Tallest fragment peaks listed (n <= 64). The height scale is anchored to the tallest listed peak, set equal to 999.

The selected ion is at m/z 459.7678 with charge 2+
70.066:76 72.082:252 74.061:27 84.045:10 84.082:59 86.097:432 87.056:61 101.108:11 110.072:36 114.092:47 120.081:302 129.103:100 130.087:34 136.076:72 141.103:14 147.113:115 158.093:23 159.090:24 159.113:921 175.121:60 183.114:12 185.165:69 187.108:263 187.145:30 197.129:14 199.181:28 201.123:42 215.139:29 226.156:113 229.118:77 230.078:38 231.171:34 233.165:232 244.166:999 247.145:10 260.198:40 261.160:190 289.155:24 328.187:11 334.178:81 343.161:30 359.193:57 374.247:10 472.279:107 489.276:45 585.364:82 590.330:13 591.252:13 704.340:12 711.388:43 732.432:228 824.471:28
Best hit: SVFIIDPK (firm, 99%)
Theoretical neutral mass: 917.5222 Da
Error: -1.3 ppm
Intensity explained: 85%
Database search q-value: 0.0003
Source protein: Thioredoxin domain-containing protein (SMACR_07435, A0A8S8ZLW2)
Precursor neutral mass: 917.521 Da
Annotated peaks:
  147.113 y1
  244.166 y2
  359.193 y3
  472.279 y4
  585.364 y5
  732.432 y6
  187.108 b2
  334.178 b3
  129.103 y1-H2O
  130.087 y1-NH3
  226.156 y2-H2O
  159.113 a2
  201.123 int ID-CO
  229.118 int ID
  233.165 int FI-CO
  247.145 int VF
  261.160 int FI
  374.247 int FII
  489.276 int FIID
  70.066 Imm-P
  72.082 Imm-V
  84.082 Imm-K-NH3
  86.097 Imm-L/I
  101.108 Imm-K
  120.081 Imm-F

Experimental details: The sample was sourced from Sordaria macrospora. Sample conditions: material: mycelium; medium: biomalt maize medium (BMM), liquid; time: 3 days growth; extract: anti-TagRFP-T pulldown, in-gel tryptic digest. Enzymatic digestion was performed using trypsin. The spectra were recorded on Q Exactive HF. Fragment peaks have been charge-reduced to 1+ wherever their charge could be determined.